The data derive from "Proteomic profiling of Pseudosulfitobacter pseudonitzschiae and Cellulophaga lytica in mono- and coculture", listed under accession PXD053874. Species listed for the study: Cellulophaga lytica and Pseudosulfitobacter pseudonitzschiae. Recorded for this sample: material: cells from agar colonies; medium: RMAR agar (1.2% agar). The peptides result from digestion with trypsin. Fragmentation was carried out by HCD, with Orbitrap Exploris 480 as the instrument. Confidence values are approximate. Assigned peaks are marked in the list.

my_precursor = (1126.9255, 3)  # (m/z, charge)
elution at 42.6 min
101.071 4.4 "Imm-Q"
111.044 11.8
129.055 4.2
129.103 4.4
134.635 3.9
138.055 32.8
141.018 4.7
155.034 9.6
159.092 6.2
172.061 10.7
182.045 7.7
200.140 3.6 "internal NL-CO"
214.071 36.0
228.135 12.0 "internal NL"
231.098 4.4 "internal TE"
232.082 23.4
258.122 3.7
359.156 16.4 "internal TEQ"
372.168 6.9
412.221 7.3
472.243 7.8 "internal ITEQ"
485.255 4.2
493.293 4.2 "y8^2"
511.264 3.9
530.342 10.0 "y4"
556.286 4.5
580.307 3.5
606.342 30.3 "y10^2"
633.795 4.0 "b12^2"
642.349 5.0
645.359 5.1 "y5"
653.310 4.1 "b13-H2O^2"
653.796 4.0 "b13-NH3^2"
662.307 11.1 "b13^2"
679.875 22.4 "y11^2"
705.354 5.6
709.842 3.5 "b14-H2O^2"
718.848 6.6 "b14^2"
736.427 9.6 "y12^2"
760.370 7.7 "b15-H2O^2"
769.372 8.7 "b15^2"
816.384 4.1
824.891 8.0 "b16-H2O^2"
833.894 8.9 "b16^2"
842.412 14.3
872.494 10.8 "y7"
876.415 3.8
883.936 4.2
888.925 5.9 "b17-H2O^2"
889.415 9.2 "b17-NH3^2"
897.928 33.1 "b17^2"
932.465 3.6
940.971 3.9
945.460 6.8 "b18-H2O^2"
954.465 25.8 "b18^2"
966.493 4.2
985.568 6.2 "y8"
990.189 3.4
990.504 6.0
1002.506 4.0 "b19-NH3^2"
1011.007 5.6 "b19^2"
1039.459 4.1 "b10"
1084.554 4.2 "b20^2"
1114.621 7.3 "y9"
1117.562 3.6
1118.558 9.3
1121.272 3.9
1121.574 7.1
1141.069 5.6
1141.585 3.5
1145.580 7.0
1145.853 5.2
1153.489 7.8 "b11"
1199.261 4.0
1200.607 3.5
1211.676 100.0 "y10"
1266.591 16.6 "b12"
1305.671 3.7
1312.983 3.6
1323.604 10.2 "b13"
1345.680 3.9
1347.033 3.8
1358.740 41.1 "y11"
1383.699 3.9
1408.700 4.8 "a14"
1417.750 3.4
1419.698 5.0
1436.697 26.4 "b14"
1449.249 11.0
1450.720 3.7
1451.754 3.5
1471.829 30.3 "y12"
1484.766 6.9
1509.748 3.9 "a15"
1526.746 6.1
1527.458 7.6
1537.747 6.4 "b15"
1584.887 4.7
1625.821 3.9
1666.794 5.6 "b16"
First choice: ATGFDGRGNYNLGITEQIIFPEINIDKINR (99%)
Formula: C150H236N42O47 | Theoretical neutral mass: 3377.7368 Da | Backbone bonds with an ion: 16 of 29 | Protein: Large ribosomal subunit protein uL5 (rplE, F0RF04) | Position in protein: 122-151 | Organism: Cellulophaga lytica | Measured neutral mass: 3377.755 Da